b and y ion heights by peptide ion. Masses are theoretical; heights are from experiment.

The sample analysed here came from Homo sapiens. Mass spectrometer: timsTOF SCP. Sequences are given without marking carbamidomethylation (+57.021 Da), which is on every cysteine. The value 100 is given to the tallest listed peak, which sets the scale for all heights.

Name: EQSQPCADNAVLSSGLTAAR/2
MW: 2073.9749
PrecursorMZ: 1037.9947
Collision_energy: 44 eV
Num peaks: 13
246.156 48 y2
258.108 83 b2
317.193 90 y3
345.140 37 b3
418.241 69 y4
473.199 67 b4
570.252 17 b5
588.346 60 y6
762.410 100 y8
801.320 49 b7
875.495 45 y9
974.563 36 y10
1200.495 75 b11

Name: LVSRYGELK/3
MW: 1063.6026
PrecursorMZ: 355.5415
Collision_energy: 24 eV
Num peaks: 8
260.197 66 y2
383.216 92 y6++
426.732 100 y7++
446.261 51 y4
476.267 98 y8++
609.324 47 y5
765.425 50 y6
805.420 55 b7

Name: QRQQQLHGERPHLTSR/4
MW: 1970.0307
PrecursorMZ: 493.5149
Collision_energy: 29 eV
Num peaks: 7
460.246 62 b7++
526.783 100 y9++
541.284 67 b4
595.313 80 y10++
613.342 35 y5
669.343 43 b5
782.427 85 b6

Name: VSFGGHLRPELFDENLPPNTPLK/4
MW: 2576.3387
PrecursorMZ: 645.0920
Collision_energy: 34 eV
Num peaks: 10
357.250 83 y3
383.727 78 y7++
458.297 67 y4
585.278 34 b6
669.393 84 y6
728.373 100 b13++
749.401 23 y13++
766.446 71 y7
849.915 62 b15++
854.463 98 b8